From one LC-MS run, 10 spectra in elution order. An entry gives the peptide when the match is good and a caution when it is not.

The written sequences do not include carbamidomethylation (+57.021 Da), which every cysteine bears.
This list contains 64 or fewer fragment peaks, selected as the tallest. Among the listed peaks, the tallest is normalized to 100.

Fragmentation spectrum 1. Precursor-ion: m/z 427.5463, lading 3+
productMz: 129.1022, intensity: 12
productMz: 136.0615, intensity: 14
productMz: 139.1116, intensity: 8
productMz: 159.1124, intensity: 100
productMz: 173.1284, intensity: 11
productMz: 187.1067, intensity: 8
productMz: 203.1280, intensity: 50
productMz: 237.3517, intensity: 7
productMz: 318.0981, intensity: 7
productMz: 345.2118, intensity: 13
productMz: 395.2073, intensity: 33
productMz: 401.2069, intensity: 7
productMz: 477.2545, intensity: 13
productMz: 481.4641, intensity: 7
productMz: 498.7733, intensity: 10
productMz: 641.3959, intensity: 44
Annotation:
345.2118 y3
641.3959 y6
187.1067 b2
129.1022 y1-H2O
498.7733 y10-H3PO4 2+
159.1124 a2
Top candidate: SVAS(ph)SQPAKPTK [0.55]; alternatively SVASS(ph)QPAKPTK [0.30]
Organism: Homo sapiens

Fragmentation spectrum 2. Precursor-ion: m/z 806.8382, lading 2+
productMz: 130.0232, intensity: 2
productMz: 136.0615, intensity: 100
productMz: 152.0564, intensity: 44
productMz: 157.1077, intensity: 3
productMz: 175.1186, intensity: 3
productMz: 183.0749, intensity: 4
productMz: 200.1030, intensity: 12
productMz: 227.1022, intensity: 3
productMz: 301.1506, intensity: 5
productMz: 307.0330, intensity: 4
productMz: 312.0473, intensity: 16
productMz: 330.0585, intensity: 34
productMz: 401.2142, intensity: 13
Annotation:
175.1186 y1
401.2142 y3
200.1030 b2
301.1506 b3
157.1077 y1-H2O
183.0749 b2-NH3
Top candidate: AQTPESCGSLT(ph)PER [0.45]; alternatively AQTPESCGS(ph)LTPER [0.20]; alternatively AQTPES(ph)CGSLTPER [0.20]
Organism: Homo sapiens

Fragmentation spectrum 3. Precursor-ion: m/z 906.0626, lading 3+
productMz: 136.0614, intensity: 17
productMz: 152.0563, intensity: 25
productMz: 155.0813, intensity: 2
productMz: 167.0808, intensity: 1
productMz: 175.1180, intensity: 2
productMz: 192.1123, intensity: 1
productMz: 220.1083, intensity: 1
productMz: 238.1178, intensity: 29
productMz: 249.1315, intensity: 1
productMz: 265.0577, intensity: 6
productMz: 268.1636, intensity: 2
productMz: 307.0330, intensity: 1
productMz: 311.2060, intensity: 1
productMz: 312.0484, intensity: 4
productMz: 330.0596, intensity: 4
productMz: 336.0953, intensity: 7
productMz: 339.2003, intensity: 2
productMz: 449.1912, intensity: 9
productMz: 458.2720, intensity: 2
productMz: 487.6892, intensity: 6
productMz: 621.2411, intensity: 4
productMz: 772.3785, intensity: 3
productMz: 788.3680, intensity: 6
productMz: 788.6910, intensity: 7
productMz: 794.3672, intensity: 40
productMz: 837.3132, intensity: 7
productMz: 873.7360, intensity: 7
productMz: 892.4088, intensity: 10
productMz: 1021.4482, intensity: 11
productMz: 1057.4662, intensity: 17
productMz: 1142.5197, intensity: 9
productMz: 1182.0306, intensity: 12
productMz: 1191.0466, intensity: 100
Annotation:
175.1180 y1
449.1912 y3
621.2411 y5
837.3132 y7
487.6892 y8 2+
892.4088 y16 2+
1057.4662 y20 2+
1142.5197 y22 2+
1191.0466 y23 2+
794.3672 y23 3+
265.0577 b2
336.0953 b3
1182.0306 y23-H2O 2+
167.0808 b2-H3PO4
238.1178 b3-H3PO4
155.0813 int PG
268.1636 int PGL
339.2003 int APGL
Top candidate: S(ph)PAPGLASGDRPPSVSSVHSEGDCNR [0.90]
Theoretical neutral mass: 2715.1708 Da
Mass error: -1.8 ppm
Organism: Homo sapiens

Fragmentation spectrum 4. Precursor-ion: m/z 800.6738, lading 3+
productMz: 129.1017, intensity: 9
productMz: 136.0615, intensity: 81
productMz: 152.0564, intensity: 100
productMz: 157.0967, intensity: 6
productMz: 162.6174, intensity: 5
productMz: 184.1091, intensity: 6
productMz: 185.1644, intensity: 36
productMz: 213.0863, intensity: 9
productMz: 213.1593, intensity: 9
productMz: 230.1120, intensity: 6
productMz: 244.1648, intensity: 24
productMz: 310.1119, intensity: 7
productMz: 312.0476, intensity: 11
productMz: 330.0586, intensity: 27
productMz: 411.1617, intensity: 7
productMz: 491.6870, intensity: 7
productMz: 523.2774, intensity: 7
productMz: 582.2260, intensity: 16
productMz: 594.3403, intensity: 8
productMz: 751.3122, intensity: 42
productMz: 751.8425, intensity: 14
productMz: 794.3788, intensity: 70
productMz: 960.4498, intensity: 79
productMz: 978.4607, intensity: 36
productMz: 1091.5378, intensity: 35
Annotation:
244.1648 y2
411.1617 y3
213.1593 b2
794.3788 b8
978.4607 b10
1091.5378 b11
129.1017 y1-H2O
157.0967 y3-H3PO4 2+
960.4498 b10-H2O
185.1644 a2
213.0863 int DP
230.1120 int QT
310.1119 int HGD
Top candidate: VLSANHGDPSIQTS(ph)GSEQTS(ph)PK [0.35]; alternatively VLSANHGDPSIQT(ph)SGSEQTS(ph)PK [0.25]; alternatively VLSANHGDPSIQTSGS(ph)EQTS(ph)PK [0.15]; alternatively VLSANHGDPSIQTSGSEQT(ph)S(ph)PK [0.10]
Organism: Homo sapiens

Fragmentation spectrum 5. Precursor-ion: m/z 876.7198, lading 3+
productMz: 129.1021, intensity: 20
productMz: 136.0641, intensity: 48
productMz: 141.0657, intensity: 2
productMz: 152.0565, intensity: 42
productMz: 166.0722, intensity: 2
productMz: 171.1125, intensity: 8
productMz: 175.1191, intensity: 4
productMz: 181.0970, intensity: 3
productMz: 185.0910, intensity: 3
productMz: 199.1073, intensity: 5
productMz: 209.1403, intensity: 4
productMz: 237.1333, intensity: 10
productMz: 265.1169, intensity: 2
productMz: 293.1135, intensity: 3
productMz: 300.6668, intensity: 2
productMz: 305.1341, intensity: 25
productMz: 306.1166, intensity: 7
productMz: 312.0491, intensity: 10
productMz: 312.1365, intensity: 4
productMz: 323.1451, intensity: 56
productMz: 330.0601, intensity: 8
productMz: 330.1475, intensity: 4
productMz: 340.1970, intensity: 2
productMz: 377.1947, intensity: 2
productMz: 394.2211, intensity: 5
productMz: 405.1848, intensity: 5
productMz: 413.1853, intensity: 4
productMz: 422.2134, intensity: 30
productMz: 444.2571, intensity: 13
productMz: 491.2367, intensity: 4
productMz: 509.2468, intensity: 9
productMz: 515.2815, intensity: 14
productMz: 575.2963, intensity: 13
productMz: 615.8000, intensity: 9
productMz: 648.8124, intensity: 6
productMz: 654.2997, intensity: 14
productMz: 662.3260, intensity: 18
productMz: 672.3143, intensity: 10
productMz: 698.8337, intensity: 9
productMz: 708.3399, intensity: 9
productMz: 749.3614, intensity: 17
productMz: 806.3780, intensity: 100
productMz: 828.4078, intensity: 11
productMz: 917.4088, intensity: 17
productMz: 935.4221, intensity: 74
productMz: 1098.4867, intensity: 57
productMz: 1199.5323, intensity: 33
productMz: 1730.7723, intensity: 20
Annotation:
175.1191 y1
323.1451 b3
422.2134 b4
509.2468 b5
672.3143 b6
615.8000 b11 2+
444.2571 y4-H3PO4
575.2963 y5-H3PO4
662.3260 y6-H3PO4
749.3614 y7-H3PO4
806.3780 y8-H3PO4
935.4221 y9-H3PO4
1098.4867 y10-H3PO4
1199.5323 y11-H3PO4
1730.7723 y16-H3PO4
305.1341 b3-H2O
306.1166 b3-NH3
405.1848 b4-NH3
491.2367 b5-H2O
654.2997 b6-H2O
708.3399 b13-NH3 2+
394.2211 a4
171.1125 int PT-CO
181.0970 int PT-H2O
199.1073 int PT
209.1403 int HV-CO
237.1333 int HV
265.1169 int TY
293.1135 int YE
312.1365 int PTM-H2O
330.1475 int PTM
Top candidate: ANHVSYKPTMTTTYEGSSMS(ph)LSR [0.50]; alternatively ANHVSYKPTMTTTYEGSSMSLS(ph)R [0.45]
Organism: Homo sapiens

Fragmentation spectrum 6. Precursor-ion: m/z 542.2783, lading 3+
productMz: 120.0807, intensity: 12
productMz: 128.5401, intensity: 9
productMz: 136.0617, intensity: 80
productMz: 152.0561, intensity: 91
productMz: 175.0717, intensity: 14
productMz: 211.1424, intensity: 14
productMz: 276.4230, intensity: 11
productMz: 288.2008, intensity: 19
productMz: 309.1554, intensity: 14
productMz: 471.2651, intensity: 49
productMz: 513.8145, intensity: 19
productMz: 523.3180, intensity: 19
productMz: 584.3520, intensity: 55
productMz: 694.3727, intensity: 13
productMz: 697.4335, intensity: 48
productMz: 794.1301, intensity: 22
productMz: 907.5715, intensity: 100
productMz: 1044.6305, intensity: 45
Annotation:
471.2651 y4
584.3520 y5
697.4335 y6
907.5715 y8
1044.6305 y9
175.0717 b2
211.1424 int PL
Top candidate: SST(ph)PQHPLLLAQPR [0.80]; alternatively SS(ph)TPQHPLLLAQPR [0.05]
Organism: Homo sapiens

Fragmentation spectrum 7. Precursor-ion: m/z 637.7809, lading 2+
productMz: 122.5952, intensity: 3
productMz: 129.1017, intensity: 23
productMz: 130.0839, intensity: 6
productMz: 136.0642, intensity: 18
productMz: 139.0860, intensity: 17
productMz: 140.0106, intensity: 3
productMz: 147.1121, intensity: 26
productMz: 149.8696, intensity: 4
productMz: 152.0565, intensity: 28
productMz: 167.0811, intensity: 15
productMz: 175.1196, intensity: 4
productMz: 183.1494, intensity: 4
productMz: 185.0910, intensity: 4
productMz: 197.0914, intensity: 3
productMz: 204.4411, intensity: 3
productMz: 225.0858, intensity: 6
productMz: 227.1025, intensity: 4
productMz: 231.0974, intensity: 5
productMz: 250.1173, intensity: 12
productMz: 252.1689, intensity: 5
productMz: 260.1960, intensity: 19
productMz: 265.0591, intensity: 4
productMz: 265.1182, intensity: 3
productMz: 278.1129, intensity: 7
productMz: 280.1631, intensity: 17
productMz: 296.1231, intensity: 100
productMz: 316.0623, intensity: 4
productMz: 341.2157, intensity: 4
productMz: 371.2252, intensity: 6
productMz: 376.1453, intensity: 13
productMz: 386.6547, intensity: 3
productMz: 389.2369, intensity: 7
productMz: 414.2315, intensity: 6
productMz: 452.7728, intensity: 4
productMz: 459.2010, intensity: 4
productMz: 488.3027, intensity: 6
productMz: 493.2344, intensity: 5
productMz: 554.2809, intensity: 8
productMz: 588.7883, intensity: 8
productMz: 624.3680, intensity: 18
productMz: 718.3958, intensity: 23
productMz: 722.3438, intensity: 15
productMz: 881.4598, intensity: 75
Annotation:
147.1121 y1
260.1960 y2
389.2369 y3
488.3027 y4
718.3958 y6
881.4598 y7
554.2809 y9 2+
265.0591 b2
129.1017 y1-H2O
130.0839 y1-NH3
371.2252 y3-H2O
167.0811 b2-H3PO4
296.1231 b3-H3PO4
140.0106 a1
588.7883 p-H3PO4 2+
227.1025 int PE
231.0974 int TE
265.1182 int YT
Top candidate: S(ph)PEYTEVELK [0.99]
Theoretical neutral mass: 1273.5479 Da
Mass error: -0.5 ppm
Organism: Homo sapiens

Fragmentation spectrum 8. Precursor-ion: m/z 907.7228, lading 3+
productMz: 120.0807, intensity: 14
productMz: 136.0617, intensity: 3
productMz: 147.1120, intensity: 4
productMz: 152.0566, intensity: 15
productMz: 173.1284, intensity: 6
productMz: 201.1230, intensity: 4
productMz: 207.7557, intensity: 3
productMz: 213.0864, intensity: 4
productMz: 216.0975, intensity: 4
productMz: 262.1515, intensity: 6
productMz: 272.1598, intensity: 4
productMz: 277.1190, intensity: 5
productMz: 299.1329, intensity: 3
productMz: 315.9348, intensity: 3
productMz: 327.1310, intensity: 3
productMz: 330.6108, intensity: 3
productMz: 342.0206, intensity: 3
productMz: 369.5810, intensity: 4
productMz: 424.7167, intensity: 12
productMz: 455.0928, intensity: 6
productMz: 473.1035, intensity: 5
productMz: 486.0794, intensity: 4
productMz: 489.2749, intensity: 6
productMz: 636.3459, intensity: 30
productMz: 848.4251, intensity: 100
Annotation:
262.1515 y2
489.2749 y4
636.3459 y5
848.4251 y7
424.7167 y7 2+
272.1598 b3
173.1284 int IS-CO
201.1230 int IS
213.0864 int PD
216.0975 int TN
277.1190 int FE
120.0807 Imm-F
Top candidate: TGIPSGDELDS(ph)FETNTEPDFNISR [0.20]; alternatively TGIPSGDELDSFET(ph)NTEPDFNISR [0.15]; alternatively TGIPS(ph)GDELDSFETNTEPDFNISR [0.15]; alternatively TGIPSGDELDSFETNT(ph)EPDFNISR [0.10]

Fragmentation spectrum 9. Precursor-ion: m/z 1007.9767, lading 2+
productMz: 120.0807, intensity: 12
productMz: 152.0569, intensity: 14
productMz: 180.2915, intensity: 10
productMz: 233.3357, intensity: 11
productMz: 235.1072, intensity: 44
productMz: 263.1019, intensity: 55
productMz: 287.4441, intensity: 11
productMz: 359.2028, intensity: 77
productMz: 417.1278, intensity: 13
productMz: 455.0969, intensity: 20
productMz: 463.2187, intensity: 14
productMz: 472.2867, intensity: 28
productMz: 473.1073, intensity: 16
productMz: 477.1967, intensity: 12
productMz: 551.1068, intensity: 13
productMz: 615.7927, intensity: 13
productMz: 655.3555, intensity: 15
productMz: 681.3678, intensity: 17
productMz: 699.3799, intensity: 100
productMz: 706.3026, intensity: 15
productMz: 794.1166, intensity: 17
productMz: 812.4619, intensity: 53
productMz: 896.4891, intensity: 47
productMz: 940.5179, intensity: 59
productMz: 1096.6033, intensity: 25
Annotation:
359.2028 y3
472.2867 y4
263.1019 b2
463.2187 b4
706.3026 b6
699.3799 y7-H3PO4
812.4619 y8-H3PO4
940.5179 y10-H3PO4
235.1072 a2
120.0807 Imm-F
Top candidate: DFLSNEASLGAIGTS(ph)LPSR [0.55]; alternatively DFLSNEASLGAIGT(ph)SLPSR [0.35]
Organism: Homo sapiens

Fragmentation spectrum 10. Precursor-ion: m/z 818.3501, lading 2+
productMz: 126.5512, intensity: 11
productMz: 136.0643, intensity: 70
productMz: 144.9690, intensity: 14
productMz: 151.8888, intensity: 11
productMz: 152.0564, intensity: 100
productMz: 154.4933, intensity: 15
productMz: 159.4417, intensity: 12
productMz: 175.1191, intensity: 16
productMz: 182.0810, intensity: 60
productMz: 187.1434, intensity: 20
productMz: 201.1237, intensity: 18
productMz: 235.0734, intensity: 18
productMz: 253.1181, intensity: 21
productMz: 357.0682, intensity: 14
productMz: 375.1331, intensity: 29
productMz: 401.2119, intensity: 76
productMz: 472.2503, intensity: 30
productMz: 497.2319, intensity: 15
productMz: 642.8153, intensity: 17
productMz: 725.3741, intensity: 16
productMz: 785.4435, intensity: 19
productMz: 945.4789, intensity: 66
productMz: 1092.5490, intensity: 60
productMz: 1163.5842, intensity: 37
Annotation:
175.1191 y1
401.2119 y3
472.2503 y4
785.4435 y7
945.4789 y8
1092.5490 y9
1163.5842 y10
235.0734 b2
375.1331 b4-H3PO4
201.1237 int SL
Top candidate: SM(ox)S(ph)AAFCSLLAPER [0.90]; alternatively S(ph)M(ox)SAAFCSLLAPER [0.10]
Theoretical neutral mass: 1634.6834 Da
Mass error: +1.4 ppm
Organism: Homo sapiens

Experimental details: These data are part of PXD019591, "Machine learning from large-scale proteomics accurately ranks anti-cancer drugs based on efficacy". The origin of the sample is Homo sapiens. Sample details: material: cancer cell line. The protease here was trypsin. Data acquired on Q Exactive Plus.